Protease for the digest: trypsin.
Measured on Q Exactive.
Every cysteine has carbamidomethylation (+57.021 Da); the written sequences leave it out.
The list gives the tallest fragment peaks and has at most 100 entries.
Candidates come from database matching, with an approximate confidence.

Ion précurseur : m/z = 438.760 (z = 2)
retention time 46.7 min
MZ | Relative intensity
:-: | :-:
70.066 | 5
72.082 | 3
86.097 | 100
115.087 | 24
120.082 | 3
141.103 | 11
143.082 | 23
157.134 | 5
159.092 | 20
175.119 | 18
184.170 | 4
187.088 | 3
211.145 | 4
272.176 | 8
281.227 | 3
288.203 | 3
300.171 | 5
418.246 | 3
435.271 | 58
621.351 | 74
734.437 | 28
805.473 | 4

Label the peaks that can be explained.
86.097 is imm L/I; 621.351 is y4; 435.271 is y3; 734.437 is y5; 115.087 is a2; 143.082 is b2; 159.092 is imm W; 175.119 is y1; 272.176 is int(LW-CO); 300.171 is int(LW); 805.473 is y6; 418.246 is y3-NH3; 288.203 is y2; 120.082 is imm F

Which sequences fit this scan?
AALWFLR
Posterior probability: 99%

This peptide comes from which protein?
NAD-glutamate dehydrogenase (DPR02_20510, A0AAQ0FAB9, Burkholderia cepacia), residues 1408 to 1414; the same sequence is also encoded elsewhere (other genes: 23).

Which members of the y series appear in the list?
y1, y2, y3, y4, y5 and y6.

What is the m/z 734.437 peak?
That's y5 at m/z 734.437, in other words the last 5 residues (LWFLR), charge 1+.